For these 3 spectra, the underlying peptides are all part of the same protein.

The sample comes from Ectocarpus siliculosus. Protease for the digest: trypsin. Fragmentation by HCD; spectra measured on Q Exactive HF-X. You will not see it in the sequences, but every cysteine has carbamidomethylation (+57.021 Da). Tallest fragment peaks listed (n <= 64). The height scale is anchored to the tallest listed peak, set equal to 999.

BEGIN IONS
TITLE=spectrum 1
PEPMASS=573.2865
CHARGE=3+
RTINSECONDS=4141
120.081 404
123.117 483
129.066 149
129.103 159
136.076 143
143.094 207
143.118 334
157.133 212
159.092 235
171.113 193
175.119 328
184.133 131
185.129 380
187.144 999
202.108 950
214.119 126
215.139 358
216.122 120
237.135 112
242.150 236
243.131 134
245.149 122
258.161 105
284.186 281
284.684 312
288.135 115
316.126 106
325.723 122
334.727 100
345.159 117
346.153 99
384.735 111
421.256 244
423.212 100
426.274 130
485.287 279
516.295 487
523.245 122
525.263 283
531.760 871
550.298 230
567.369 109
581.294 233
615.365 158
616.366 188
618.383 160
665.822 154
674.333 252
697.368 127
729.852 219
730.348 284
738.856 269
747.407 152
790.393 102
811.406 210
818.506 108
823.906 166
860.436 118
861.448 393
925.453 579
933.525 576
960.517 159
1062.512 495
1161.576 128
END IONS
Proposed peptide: AGLEWVHNNFEFVR
Probability: 99%
Explained peaks: y1 = 175.119 | y3 = 421.256 | y4 = 550.298 | y5 = 697.368 | y6 = 811.406 | y7 = 925.453 | y8 = 1062.512 | y8++ = 531.760 | y9 = 1161.576 | y9++ = 581.294 | y10++ = 674.333 | y11++ = 738.856 | y13++ = 823.906 | b2 = 129.066 | b3 = 242.150 | y8-NH3++ = 523.245 | y10-NH3++ = 665.822 | y11-H2O++ = 729.852 | y11-NH3++ = 730.348 | internal WVH = 423.212 | F immonium = 120.081 | W immonium = 159.092

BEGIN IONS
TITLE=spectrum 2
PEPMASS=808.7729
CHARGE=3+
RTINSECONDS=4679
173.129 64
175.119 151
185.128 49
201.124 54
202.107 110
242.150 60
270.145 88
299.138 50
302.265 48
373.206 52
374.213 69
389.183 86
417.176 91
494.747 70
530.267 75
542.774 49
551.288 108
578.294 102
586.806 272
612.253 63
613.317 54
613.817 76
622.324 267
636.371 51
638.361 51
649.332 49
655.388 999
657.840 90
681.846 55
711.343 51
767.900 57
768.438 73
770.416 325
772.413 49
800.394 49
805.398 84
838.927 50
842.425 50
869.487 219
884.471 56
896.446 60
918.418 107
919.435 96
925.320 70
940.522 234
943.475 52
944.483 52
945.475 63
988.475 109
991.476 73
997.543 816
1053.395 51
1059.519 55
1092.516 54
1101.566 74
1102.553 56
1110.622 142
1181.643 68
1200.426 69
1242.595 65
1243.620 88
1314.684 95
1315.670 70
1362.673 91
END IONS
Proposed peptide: STTWANKQALAAAIGAVDPALAQR
Probability: 99%
Explained peaks: y1 = 175.119 | y3 = 374.213 | y6 = 655.388 | y7 = 770.416 | y8 = 869.487 | y9 = 940.522 | y10 = 997.543 | y11 = 1110.622 | y12 = 1181.643 | b9 = 988.475 | b9++ = 494.747 | b10 = 1101.566 | b10++ = 551.288 | b11++ = 586.806 | b12++ = 622.324 | b13 = 1314.684 | b13++ = 657.840 | y6-NH3 = 638.361 | b10-NH3++ = 542.774 | b11-NH3++ = 578.294 | b12-H2O++ = 613.317 | b12-NH3++ = 613.817 | b13-NH3++ = 649.332 | internal AL = 185.128 | internal AIG = 242.150 | internal TTW = 389.183

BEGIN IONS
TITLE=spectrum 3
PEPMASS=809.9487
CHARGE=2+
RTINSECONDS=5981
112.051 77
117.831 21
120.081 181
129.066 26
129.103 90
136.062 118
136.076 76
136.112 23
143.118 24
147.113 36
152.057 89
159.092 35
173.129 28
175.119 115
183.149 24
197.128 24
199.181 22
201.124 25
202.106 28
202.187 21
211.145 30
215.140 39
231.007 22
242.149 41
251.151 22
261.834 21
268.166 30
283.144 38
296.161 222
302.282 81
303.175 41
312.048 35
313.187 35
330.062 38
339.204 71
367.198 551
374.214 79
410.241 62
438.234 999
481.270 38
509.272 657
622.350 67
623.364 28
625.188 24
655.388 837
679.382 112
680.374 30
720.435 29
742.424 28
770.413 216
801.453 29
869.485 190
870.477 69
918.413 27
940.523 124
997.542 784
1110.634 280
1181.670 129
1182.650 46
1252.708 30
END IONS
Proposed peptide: [Gln->pyro-Glu]-QALAAAIGAVDPALAQR
Probability: 99%
Explained peaks: y1 = 175.119 | y2 = 303.175 | y3 = 374.214 | y6 = 655.388 | y7 = 770.413 | y8 = 869.485 | y9 = 940.523 | y10 = 997.542 | y11 = 1110.634 | y12 = 1181.670 | y13 = 1252.708 | b3 = 296.161 | b4 = 367.198 | b5 = 438.234 | b6 = 509.272 | b7 = 622.350 | b8 = 679.382 | a3 = 268.166 | a4 = 339.204 | a5 = 410.241 | internal GA = 129.066 | internal AIG = 242.149 | internal LAQ = 313.187

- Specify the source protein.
  Uncharacterized protein (Esi_0000_0251, D8LB55).

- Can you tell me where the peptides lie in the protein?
  STTWANKQALAAAIGAVDPALAQR (26-49), QALAAAIGAVDPALAQR (33-49), AGLEWVHNNFEFVR (84-97).

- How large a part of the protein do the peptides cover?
  Of 559 residues, they cover 38 (7%).